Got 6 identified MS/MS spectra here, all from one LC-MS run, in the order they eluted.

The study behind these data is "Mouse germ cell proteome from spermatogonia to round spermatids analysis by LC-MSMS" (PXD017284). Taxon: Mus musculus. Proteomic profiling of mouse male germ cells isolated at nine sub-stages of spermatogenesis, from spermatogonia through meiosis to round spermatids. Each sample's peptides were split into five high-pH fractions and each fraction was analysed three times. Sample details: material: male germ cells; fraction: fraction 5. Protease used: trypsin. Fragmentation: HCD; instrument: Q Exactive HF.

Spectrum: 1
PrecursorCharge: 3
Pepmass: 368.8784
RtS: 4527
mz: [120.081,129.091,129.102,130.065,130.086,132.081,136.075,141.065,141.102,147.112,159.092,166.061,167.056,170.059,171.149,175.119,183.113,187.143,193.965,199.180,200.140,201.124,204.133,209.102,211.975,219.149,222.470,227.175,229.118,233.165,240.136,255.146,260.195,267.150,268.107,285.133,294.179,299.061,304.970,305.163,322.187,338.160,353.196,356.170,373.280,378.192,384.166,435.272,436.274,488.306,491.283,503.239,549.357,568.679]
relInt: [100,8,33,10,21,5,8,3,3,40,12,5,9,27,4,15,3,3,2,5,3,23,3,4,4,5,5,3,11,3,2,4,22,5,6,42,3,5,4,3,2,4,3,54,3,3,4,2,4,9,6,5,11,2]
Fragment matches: 147.11 [y1 +K]; 260.20 [y2 +L]; 373.28 [y3 +L]; 187.14 [y3^2+]; 488.31 [y4 +D]; 285.13 [b2 +FH]; 356.17 [b3 +A]; 503.24 [b4 +F]; 129.10 [y1-18]; 130.09 [y1-17]; 338.16 [b3-18]; 199.18 [int. LL-28]; 201.12 [int. LD-28]; 209.10 [int. HA]; 227.18 [int. LL]; 229.12 [int. LD]; 120.08 [immonium F]
Rank 1: FHAFLDLLK as its M+1 isotope - high
Explained intensity: 65%
Source protein: Centrosomal protein of 78 kDa (Cep78, Q6IRU7)
Location: 536-544
Precursor neutral mass: 1103.613 Da (M+1 peak)
Order taken from the database: F1-H2

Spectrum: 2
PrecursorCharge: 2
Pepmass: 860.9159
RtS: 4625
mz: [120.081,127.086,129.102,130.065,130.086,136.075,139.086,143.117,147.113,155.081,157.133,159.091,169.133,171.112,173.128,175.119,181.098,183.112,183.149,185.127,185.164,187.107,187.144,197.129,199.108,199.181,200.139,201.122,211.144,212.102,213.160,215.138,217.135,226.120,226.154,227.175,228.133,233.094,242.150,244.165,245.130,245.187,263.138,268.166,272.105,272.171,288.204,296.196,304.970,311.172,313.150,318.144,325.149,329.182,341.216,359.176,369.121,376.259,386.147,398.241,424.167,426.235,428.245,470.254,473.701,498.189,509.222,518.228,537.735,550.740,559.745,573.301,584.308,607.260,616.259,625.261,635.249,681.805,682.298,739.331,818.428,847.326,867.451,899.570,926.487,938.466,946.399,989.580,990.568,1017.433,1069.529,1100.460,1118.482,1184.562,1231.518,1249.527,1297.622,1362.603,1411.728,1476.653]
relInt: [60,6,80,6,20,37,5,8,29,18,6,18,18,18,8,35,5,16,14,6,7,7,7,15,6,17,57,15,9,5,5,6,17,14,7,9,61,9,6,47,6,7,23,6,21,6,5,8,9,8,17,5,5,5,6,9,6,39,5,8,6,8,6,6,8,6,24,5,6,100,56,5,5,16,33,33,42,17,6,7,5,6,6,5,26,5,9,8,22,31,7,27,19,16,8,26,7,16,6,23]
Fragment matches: 245.19 [y2 +IL]; 498.19 [b5]; 635.25 [b6 +H]; 847.33 [b8 +PD]; 424.17 [b8^2+]; 946.40 [b9 +V]; 473.70 [b9^2+]; 1017.43 [b10 +A]; 509.22 [b10^2+]; 1118.48 [b11 +T]; 559.75 [b11^2+]; 1249.53 [b12 +M]; 625.26 [b12^2+]; 1362.60 [b13 +L]; 681.81 [b13^2+]; 1476.65 [b14 +N]; 227.18 [y2-18]; 341.22 [y3-18]; 1100.46 [b11-18]; 550.74 [b11-18^2+]; 1231.52 [b12-18]; 616.26 [b12-18^2+]
Rank 1: TSGHDHPDVATMLNIL - high
Explained intensity: 32%
Precursor neutral mass: 1719.817 Da
Termini: one end was not made by the enzyme
Order taken from the database: T1-D5, P7-D8

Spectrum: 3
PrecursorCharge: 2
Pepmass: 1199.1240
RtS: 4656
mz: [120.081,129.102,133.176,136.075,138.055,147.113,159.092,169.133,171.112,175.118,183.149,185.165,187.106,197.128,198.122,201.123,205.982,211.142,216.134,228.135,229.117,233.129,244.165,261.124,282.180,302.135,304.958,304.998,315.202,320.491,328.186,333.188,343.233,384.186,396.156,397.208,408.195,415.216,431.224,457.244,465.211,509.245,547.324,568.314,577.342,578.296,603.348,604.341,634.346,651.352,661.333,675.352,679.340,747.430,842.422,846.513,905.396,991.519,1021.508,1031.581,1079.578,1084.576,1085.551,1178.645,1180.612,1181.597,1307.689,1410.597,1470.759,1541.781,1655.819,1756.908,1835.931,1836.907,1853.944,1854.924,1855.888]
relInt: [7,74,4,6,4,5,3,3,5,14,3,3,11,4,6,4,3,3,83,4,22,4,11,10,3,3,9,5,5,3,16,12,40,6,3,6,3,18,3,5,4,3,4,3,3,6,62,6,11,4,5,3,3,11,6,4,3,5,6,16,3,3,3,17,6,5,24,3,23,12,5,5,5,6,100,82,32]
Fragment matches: 175.12 [y1 +R]; 333.19 [y3 +SA]; 547.32 [y5 +TI]; 634.35 [y6 +S]; 747.43 [y7 +L]; 846.51 [y8 +V]; 1031.58 [y10 +GQ]; 1178.65 [y11 +F]; 1307.69 [y12 +E]; 1470.76 [y13 +Y]; 1541.78 [y14 +A]; 1655.82 [y15 +N]; 1756.91 [y16 +T]; 1853.94 [y17 +P]; 991.52 [y18^2+ +K]; 1084.58 [y20^2+ +VS]; 229.12 [b2 +LD]; 328.19 [b3 +V]; 415.22 [b4 +S]; 1835.93 [y17-18]; 1836.91 [y17-17]; 397.21 [b4-18]; 201.12 [a2]; 302.14 [int. DVS]; 315.20 [int. VSK]; 384.19 [int. PTNA]; 120.08 [immonium F]; 136.08 [immonium Y]
Rank 1: LDVSKPTNAYEFGQVLSTISAR as its M+1 isotope - high
Explained intensity: 39%
Source protein: Sperm-associated antigen 1 (Spag1, Q80ZX8)
Location: 773-794
Precursor neutral mass: 2396.233 Da (M+1 peak)
Order taken from the database: L1-D2, G13-Q14, T18-I19, S20-A21

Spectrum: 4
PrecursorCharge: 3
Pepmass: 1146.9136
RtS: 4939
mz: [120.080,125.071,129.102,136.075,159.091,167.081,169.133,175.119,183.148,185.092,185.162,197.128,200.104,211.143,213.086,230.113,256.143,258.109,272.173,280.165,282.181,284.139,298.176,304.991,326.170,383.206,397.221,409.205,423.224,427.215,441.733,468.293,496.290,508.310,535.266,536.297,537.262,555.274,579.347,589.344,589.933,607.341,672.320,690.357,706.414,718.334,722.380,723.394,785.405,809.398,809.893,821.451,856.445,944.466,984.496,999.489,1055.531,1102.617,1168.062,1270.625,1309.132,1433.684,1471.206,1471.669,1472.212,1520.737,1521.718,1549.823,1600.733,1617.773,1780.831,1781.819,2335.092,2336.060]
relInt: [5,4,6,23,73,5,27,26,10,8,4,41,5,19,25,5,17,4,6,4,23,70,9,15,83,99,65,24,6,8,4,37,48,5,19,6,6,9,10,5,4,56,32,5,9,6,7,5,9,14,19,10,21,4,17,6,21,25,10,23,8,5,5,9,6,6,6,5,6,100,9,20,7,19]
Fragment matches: 175.12 [y1 +R]; 535.27 [y4 +C[Carbamidomethyl]TV]; 672.32 [y5 +H]; 785.41 [y6 +L]; 856.45 [y7 +A]; 984.50 [y8 +Q]; 1055.53 [y9 +A]; 1270.63 [y11 +SQ]; 1433.68 [y12 +Y]; 1520.74 [y13 +S]; 1617.77 [y14 +P]; 809.40 [y14^2+]; 1780.83 [y15 +Y]; 2335.09 [y20]; 1168.06 [y20^2+]; 1471.21 [y26^2+]; 197.13 [b2 +VP]; 383.21 [b3 +W]; 496.29 [b4 +I]; 821.45 [b7 +PLD]; 1102.62 [b10 +PLA]; 1600.73 [y14-17]; 169.13 [a2]; 468.29 [a4]; 167.08 [int. PS-18]; 183.15 [int. IP-28]; 185.09 [int. PS]; 200.10 [int. QA]; 211.14 [int. IP]; 213.09 [int. DP]; 230.11 [int. TQ]; 256.14 [int. PW-28]; 282.18 [int. PLA]; 284.14 [int. PW]; 326.17 [int. PLD]; 397.22 [int. PWI]; 423.22 [int. PLDP]; 427.22 [int. PDLT]; 555.27 [int. PDLTQ]; 607.34 [int. PLDPLA]; 718.33 [int. PDLTQY]; 722.38 [int. PWIPLD]; 136.08 [immonium Y]; 159.09 [immonium W]; 809.89 [y14^2+ isotope]
Rank 1: VPWIPLDPLAPDLTQYPSYSQAQALHC[Carbamidomethyl]TVR as its M+2 isotope - high
Explained intensity: 84%
Source protein: Bifunctional peptidase and (3S)-lysyl hydroxylase Jmjd7 (Jmjd7, P0C872)
Location: 235-264
Precursor neutral mass: 3437.719 Da (M+2 peak)
Order taken from the database: V1-P2, P5-D7, P8-A10, P11-Q15, S20-Q21, C27-V29

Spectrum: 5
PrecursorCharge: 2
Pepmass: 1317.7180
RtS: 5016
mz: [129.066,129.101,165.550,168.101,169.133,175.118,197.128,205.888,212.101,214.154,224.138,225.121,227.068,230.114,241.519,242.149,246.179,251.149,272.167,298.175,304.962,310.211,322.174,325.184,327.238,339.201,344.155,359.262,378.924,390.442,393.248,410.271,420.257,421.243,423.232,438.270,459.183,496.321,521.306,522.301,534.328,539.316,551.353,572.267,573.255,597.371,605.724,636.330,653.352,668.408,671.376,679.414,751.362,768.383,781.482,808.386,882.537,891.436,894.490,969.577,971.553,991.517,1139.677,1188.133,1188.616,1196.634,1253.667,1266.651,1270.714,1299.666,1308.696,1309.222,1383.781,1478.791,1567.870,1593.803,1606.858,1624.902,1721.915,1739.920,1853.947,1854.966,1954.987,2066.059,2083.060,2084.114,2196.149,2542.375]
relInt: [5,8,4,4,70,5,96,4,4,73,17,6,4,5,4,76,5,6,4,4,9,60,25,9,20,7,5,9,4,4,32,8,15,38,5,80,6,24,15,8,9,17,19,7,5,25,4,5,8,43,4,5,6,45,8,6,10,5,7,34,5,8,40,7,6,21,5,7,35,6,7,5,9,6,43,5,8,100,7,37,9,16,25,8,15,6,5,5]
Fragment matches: 246.18 [y2 +VK]; 359.26 [y3 +L]; 496.32 [y4 +H]; 597.37 [y5 +T]; 668.41 [y6 +A]; 781.48 [y7 +I]; 882.54 [y8 +T]; 969.58 [y9 +S]; 1139.68 [y11 +GL]; 1270.71 [y12 +M]; 1383.78 [y13 +L]; 1567.87 [y15 +PS]; 1624.90 [y16 +G]; 1739.92 [y17 +N[Deamidated]]; 1853.95 [y18 +N]; 1954.99 [y19 +T]; 2083.06 [y20 +Q]; 2196.15 [y21 +L]; 1196.63 [y23^2+ +PV]; 242.15 [b2 +QI]; 339.20 [b3 +P]; 438.27 [b4 +V]; 551.35 [b5 +L]; 679.41 [b6 +Q]; 894.49 [b8 +TN]; 129.10 [y1-18]; 1253.67 [y12-17]; 1606.86 [y16-18]; 1721.92 [y17-18]; 2066.06 [y20-17]; 1188.13 [y23-17^2+]; 224.14 [b2-18]; 225.12 [b2-17]; 322.17 [b3-17]; 420.26 [b4-18]; 421.24 [b4-17]; 534.33 [b5-17]; 991.52 [b9-18]; 214.15 [a2]; 410.27 [a4]; 1308.70 [p-17^2+]; 169.13 [int. PV-28]; 197.13 [int. PV]; 212.10 [int. QT-18]; 230.11 [int. QT]; 251.15 [int. HL]; 298.18 [int. PSL]; 310.21 [int. IPV]; 344.16 [int. QTN]; 423.23 [int. IATH]; 459.18 [int. QTNN[Deamidated]]; 539.32 [int. PVLQT]
Rank 1: QIPVLQTNN[Deamidated]GPSLMGLSTIATHLVK as its M+1 isotope - fairly high
Explained intensity: 80%
Source protein: Eukaryotic translation elongation factor 1 epsilon-1 (Eef1e1, Q9D1M4)
Location: 29-53
Precursor neutral mass: 2633.421 Da (M+1 peak)
Order taken from the database: Q1-I2, P11-S12, G15-L16, V24-K25

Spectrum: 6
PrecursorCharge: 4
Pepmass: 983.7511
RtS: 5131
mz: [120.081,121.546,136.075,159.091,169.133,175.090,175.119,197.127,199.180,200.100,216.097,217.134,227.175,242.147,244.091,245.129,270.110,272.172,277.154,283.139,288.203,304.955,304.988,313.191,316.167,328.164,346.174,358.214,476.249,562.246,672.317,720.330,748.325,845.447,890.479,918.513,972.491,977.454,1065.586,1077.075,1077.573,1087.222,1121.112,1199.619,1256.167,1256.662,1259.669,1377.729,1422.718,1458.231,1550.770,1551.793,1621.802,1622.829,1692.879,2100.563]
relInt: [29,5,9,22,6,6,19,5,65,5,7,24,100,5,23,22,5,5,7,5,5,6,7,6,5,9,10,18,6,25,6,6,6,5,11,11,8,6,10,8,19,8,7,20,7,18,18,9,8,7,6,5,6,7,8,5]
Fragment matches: 175.12 [y1 +R]; 288.20 [y2 +L]; 918.51 [y8]; 1065.59 [y9 +F]; 1259.67 [y11 +GH]; 1422.72 [y12 +Y]; 1550.77 [y13 +Q]; 1621.80 [y14 +A]; 1692.88 [y15 +A]; 1077.08 [y19^2+]; 1199.62 [y22^2+ +GTS]; 1256.17 [y23^2+ +L]; 227.18 [b2 +IL]; 358.21 [b3 +M]; 199.18 [a2]; 200.10 [int. AQ]; 217.13 [int. LM-28]; 244.09 [int. AN[Deamidated]G]; 245.13 [int. LM]; 316.17 [int. LMA]; 328.16 [int. PFT-18]; 346.17 [int. PFT]; 562.25 [int. PFTTD]; 748.33 [int. PFTTDW]; 120.08 [immonium F]; 136.08 [immonium Y]; 159.09 [immonium W]; 1077.57 [y19^2+ isotope]; 1256.66 [y23^2+ isotope]
Rank 1: ILMAN[Deamidated]GAPFTTDWLGTSPLHLAAQYGHFSTTEVLLR as its M+2 isotope - fairly high
Explained intensity: 76%
Source protein: GA-binding protein subunit beta-1 (Gabpb1, Q00420)
Location: 24-59
Precursor neutral mass: 3930.975 Da (M+2 peak)
Order taken from the database: A4-W13, G15-S17, P18-L21, G26-H27, S29-L34